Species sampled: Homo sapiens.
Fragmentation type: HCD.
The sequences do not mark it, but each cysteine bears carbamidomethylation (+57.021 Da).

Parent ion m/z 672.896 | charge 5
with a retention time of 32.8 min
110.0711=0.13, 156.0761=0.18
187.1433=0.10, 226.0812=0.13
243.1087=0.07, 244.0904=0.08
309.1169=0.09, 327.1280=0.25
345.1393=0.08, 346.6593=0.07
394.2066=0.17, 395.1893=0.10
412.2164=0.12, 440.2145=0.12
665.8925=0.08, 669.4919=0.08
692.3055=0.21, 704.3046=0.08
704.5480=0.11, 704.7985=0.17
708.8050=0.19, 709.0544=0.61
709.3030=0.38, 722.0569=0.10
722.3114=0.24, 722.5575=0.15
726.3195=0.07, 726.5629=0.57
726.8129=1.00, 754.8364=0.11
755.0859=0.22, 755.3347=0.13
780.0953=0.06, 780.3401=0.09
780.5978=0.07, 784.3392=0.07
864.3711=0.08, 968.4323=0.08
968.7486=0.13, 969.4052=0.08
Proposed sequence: ENTIAGAN[Deamidated]HTHTFYGHSHHSHHGHPSHQSH
ID confidence: weak
Precursor neutral mass: 3359.444 Da
Fragment assignments: 110.0711 is immonium H | 156.0761 is y1 | 226.0812 is b2-H2O | 243.1087 is y2 | 244.0904 is b2 | 327.1280 is b3-H2O | 345.1393 is b3 | 346.6593 is y6^2 | 440.2145 is b4-H2O | 669.4919 is prec-NH3^5 | 692.3055 is y6 | 784.3392 is y20^3 | 864.3711 is y15-H2O^2 | 968.4323 is y26^3